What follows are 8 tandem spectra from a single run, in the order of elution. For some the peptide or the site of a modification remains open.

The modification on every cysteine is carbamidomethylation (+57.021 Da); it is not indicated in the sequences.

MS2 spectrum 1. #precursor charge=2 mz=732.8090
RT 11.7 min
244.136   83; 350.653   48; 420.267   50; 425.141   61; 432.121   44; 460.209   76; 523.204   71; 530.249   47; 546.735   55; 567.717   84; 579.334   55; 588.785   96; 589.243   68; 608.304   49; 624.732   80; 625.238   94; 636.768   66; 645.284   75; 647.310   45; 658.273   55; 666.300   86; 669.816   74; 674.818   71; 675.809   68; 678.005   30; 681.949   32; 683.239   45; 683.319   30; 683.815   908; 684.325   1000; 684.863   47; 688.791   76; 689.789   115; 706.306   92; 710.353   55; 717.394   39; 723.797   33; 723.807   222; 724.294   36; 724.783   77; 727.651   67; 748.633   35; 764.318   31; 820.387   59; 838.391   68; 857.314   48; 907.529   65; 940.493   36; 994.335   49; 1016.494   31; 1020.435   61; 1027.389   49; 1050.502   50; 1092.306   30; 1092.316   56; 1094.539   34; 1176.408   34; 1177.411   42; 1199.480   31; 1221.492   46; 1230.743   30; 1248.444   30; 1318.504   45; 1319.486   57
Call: SRSES[+79.9663]ETSTMAAK, fairly high, 85%; alternatively SRS[+79.9663]ESETSTMAAK, very low, 5%
The fragments leave the site open.
Theoretical neutral mass: 1463.5963 Da | Explained intensity: 32% | Residues the ladder does not order: S1-R2, E6-T7, S8-T9
Ions assigned (first sequence):
608.304 y(6)
838.391 y(8) +ET
567.717 y(10)^2 +ES[+79.9663]
1221.492 y(11) +S
244.136 b(2) +SR
460.209 b(4) +SE
857.314 b(7) +S[+79.9663]ET
523.204 b(9)^2 +ST
1176.408 b(10) +M
1318.504 b(12) +AA
820.387 y(8)-H2O
658.273 b(6)-H3PO4
1027.389 b(9)-H2O
683.815 precursor-H3PO4^2
723.797 precursor-H2O^2
724.294 precursor-NH3^2
1177.411 b(10) 13C

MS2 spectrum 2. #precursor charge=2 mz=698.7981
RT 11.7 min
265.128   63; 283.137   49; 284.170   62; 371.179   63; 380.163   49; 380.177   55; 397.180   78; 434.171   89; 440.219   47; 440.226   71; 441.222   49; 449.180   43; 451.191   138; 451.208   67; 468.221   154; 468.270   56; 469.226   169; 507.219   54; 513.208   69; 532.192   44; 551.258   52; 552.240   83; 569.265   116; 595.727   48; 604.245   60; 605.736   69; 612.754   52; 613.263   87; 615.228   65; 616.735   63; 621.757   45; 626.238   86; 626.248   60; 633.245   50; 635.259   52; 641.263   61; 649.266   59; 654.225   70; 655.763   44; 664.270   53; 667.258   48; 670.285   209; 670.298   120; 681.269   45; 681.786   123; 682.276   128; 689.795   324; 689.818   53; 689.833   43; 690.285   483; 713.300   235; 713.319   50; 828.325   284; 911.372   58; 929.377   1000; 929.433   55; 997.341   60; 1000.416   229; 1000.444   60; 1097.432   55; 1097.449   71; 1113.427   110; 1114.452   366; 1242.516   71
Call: GPQNATDSY[+79.9663]VHK, high, 99%
Theoretical neutral mass: 1395.5820 Da | Explained intensity: 66% | Residues the ladder does not order: S8-V10, H11-K12
Ions assigned:
284.170 y(2) +HK
713.300 y(5) +SY[+79.9663]V
828.325 y(6) +D
929.377 y(7) +T
1000.416 y(8) +A
1114.452 y(9) +N
1242.516 y(10) +Q
621.757 y(10)^2
670.285 y(11)^2 +P
283.137 b(3) +GPQ
397.180 b(4) +N
468.221 b(5) +A
569.265 b(6) +T
1113.427 b(10)
911.372 y(7)-H2O
1097.432 y(9)-NH3
612.754 y(10)-H2O^2
265.128 b(3)-H2O
380.163 b(4)-NH3
451.191 b(5)-NH3
551.258 b(6)-H2O
552.240 b(6)-NH3
667.258 b(7)-NH3
997.341 b(9)-NH3
616.735 b(11)-H2O^2
440.226 a(5)
689.795 precursor-H2O^2
690.285 precursor-NH3^2

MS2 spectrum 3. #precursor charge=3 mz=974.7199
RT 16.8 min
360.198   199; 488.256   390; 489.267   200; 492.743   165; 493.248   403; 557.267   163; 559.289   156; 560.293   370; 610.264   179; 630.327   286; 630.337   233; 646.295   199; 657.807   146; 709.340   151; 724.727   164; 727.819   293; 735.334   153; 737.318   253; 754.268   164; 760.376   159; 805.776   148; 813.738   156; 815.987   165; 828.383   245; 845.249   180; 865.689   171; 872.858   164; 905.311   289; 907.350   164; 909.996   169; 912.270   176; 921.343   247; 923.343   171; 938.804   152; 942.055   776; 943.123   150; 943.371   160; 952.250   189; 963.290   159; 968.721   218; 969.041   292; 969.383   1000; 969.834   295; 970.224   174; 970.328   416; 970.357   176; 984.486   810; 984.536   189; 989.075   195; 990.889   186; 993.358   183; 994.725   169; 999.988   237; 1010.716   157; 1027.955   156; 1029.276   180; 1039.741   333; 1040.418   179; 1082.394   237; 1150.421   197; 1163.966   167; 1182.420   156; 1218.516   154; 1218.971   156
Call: TTES[+79.9663]GSDSES[+79.9663]KPDQEAEPQEAAGAQGR, very low, 10%; alternatively TTES[+79.9663]GSDS[+79.9663]ESKPDQEAEPQEAAGAQGR, very low, 10%; alternatively T[+79.9663]TESGSDSES[+79.9663]KPDQEAEPQEAAGAQGR, very low, 10%; alternatively TTESGS[+79.9663]DSES[+79.9663]KPDQEAEPQEAAGAQGR, very low, 10%; alternatively something unlisted, low, 60%
The fragments leave the site open.
Ions assigned (first sequence):
360.198 y(3) +QGR
488.256 y(5) +GA
559.289 y(6) +A
630.327 y(7) +A
984.486 y(10) +PQE
492.743 y(10)^2
557.267 y(11)^2 +E
907.350 y(25)^3
845.249 b(8)
905.311 b(16)^2
969.834 b(17)^2 +E
1082.394 b(19)^2 +PQ
1182.420 b(21)^2 +EA
969.383 b(18)-H3PO4^2
942.055 precursor-H3PO4^3
968.721 precursor-H2O^3
969.041 precursor-NH3^3
970.328 b(17)^2 13C

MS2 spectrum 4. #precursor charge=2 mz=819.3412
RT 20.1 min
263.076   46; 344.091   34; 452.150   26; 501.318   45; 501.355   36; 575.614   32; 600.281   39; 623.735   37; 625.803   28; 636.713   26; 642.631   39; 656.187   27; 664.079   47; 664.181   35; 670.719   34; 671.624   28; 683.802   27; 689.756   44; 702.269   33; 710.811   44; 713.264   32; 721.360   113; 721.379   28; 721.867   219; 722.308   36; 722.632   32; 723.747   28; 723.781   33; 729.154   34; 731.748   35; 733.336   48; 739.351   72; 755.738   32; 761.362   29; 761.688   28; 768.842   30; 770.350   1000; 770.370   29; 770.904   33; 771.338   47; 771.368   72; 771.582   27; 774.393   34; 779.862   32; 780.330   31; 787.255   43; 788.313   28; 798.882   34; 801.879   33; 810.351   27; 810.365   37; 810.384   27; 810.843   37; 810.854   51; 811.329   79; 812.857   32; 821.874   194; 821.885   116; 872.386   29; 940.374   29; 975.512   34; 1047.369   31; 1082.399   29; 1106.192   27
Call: GTGGS[+79.9663]ESSRAS[+79.9663]GLVGR, very low, 35%; alternatively GTGGSES[+79.9663]SRAS[+79.9663]GLVGR, very low, 25%; alternatively GT[+79.9663]GGSESSRAS[+79.9663]GLVGR, very low, 20%; alternatively GTGGSESS[+79.9663]RAS[+79.9663]GLVGR, very low, 5%
The fragments leave the site open.
Ions assigned (first sequence):
501.318 y(5)
739.351 y(7) +AS[+79.9663]
656.187 b(7)
872.386 b(10)-H3PO4
723.781 b(15)-NH3^2
770.350 precursor-H3PO4^2

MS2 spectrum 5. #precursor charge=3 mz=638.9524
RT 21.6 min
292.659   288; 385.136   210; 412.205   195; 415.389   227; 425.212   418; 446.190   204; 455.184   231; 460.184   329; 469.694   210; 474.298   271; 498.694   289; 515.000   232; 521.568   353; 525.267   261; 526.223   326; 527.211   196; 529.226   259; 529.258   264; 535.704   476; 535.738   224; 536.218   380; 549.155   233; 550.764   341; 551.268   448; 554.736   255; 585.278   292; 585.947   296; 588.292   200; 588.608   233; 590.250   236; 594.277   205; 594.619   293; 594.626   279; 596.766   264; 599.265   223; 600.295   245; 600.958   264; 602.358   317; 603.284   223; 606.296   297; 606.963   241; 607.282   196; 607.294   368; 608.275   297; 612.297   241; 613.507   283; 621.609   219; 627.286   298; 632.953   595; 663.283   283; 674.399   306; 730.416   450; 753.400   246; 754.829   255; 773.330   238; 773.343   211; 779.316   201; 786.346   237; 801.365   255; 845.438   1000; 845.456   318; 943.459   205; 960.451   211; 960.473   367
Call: ERGSS[+79.9663]LSGTDDGAQEVVK, low, 40%; alternatively ERGS[+79.9663]SLSGTDDGAQEVVK, very low, 35%; alternatively ERGSSLS[+79.9663]GTDDGAQEVVK, very low, 15%
The fragments leave the site open.
Ions assigned (first sequence):
474.298 y(4)
602.358 y(5) +Q
730.416 y(7) +GA
845.438 y(8) +D
960.473 y(9) +D
603.284 y(12)^2 +SGT
535.704 b(10)^2
943.459 y(9)-NH3
550.764 y(11)-H2O^2
551.268 y(11)-NH3^2
594.277 y(12)-H2O^2
412.205 b(4)-H2O
779.316 b(7)-H2O
469.694 b(9)-NH3^2
527.211 b(10)-NH3^2
608.275 b(13)-H3PO4^2
786.346 b(16)-H3PO4^2
606.296 precursor-H3PO4^3
632.953 precursor-H2O^3

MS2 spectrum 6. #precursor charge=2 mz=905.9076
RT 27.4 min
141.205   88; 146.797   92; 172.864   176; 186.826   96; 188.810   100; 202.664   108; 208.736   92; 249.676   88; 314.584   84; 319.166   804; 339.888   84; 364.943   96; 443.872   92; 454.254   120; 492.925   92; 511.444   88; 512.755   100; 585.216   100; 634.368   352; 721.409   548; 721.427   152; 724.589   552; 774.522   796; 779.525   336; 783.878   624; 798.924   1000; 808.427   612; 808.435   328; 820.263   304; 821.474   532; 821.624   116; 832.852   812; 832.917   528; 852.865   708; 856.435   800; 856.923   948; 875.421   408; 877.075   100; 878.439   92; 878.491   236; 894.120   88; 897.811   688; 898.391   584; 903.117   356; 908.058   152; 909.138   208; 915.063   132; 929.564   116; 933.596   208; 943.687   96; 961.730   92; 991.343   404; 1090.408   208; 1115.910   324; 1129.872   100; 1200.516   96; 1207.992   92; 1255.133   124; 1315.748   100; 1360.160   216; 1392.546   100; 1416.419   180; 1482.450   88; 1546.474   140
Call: RSS[+79.9663]S[+79.9663]ELNGVSTTSVVK, very low, 35%; alternatively RS[+79.9663]SS[+79.9663]ELNGVSTTSVVK, very low, 30%; alternatively RS[+79.9663]S[+79.9663]SELNGVSTTSVVK, very low, 20%
The fragments leave the site open.
Ions assigned (first sequence):
634.368 y(6)
721.409 y(7) +S
820.263 b(6)
991.343 b(8) +NG
1090.408 b(9) +V
832.852 b(15)^2
856.923 precursor-H3PO4^2

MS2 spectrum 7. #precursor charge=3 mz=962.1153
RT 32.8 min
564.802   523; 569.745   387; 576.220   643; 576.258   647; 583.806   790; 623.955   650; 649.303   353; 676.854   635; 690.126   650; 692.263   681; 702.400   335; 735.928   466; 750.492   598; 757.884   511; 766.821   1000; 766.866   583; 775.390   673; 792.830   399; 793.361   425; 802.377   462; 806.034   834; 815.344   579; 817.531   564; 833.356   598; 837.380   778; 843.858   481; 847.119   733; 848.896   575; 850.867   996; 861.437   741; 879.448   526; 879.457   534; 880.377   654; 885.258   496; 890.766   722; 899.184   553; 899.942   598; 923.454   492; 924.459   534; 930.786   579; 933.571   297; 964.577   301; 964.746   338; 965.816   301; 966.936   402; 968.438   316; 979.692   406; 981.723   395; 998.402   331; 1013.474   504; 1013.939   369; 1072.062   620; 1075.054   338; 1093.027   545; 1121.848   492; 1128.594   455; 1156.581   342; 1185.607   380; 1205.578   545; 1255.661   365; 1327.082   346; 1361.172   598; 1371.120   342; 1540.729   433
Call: SEEETS[+79.9663]PLVTHQNPAGPVASAPELESK, very low, 35%; alternatively S[+79.9663]EEETSPLVTHQNPAGPVASAPELESK, very low, 10%; alternatively SEEETSPLVT[+79.9663]HQNPAGPVASAPELESK, very low, 5%; alternatively something unlisted, low, 50%
The fragments leave the site open.
Ions assigned (first sequence):
1255.661 y(13)
676.854 y(14)^2 +P
1205.578 y(23)^2
576.220 b(5)
766.821 b(13)^2
815.344 b(14)^2 +P
850.867 b(15)^2 +A
583.806 y(12)-H2O^2
1156.581 y(23)-H3PO4^2
968.438 b(18)-H2O^2

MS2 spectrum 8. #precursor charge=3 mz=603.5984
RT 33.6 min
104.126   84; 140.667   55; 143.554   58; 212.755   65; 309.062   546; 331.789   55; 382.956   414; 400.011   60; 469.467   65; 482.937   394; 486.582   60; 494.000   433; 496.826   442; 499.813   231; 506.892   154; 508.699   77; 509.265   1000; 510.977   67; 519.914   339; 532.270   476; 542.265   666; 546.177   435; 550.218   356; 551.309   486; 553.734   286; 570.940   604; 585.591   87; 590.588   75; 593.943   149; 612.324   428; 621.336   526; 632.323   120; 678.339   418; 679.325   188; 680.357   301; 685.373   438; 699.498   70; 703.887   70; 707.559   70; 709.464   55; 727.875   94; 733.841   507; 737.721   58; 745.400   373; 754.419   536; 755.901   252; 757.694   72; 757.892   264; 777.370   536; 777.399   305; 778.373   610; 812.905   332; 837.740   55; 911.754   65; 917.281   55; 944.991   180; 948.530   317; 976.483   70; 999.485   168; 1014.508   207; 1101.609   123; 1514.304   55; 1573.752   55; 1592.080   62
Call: S[+79.9663]AS[+79.9663]QSSLDKLDQELK, very low, 35%; alternatively S[+79.9663]ASQS[+79.9663]SLDKLDQELK, very low, 10%; alternatively SAS[+79.9663]QS[+79.9663]SLDKLDQELK, very low, 5%; alternatively something unlisted, low, 50%
The fragments leave the site open.
Ions assigned (first sequence):
632.323 y(5)
745.400 y(6) +L
1101.609 y(9) +LDK
551.309 y(9)^2
777.370 y(13)-NH3^2
570.940 precursor-H3PO4^3

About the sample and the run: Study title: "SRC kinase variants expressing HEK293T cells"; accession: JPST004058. Source organism: Homo sapiens. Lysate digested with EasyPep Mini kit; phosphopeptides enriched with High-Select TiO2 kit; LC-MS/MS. The sample: strain: HEK293T; material: cell lysate; extract: TiO2 phosphopeptide enrichment. The protein sample was treated with trypsin for digestion.